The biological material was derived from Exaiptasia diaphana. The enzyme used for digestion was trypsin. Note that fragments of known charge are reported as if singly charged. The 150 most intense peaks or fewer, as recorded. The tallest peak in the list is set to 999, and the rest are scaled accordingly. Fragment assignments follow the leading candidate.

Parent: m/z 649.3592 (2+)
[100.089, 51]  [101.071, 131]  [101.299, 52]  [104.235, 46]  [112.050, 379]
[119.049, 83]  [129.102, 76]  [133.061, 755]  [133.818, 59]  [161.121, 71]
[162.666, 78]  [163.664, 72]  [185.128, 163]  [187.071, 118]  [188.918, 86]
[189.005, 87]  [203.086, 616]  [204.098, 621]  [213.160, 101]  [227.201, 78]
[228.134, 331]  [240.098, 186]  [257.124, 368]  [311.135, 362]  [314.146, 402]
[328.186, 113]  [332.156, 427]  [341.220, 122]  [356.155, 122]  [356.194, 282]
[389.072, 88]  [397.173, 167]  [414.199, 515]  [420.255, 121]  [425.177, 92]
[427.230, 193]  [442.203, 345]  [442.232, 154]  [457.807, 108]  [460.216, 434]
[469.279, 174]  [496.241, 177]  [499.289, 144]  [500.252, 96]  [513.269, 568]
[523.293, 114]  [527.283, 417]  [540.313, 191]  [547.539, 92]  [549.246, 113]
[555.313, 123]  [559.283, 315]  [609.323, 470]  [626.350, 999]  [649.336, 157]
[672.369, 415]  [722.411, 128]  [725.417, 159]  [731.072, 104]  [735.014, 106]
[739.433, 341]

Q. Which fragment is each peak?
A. 133.061 [y1+], 204.098 [y2+], 332.156 [y3+], 460.216 [y4+], 559.283 [y5+], 672.369 [y6+], 185.128 [b2+], 414.199 [b4+], 527.283 [b5+], 626.350 [b6+], 739.433 [b7+], 187.071 [y2-NH3+], 314.146 [y3-H2O+], 442.203 [y4-H2O+], 397.173 [b4-NH3+], 609.323 [b6-NH3+], 722.411 [b7-NH3+], 499.289 [a5+], 213.160 [int. LV], 228.134 [int. VQ], 257.124 [int. QQ], 328.186 [int. DLV], 341.220 [int. IVQ], 356.194 [int. VQQ], 427.230 [int. VQQA], 442.232 [int. NDLV], 469.279 [int. IVQQ], 101.071 [imm. Q]

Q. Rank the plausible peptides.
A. IANDLVIVQQAN
Match probability: 99%

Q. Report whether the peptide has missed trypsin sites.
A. None.

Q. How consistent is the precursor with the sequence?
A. The calculated m/z is 649.3592, so the error is +0.1 ppm.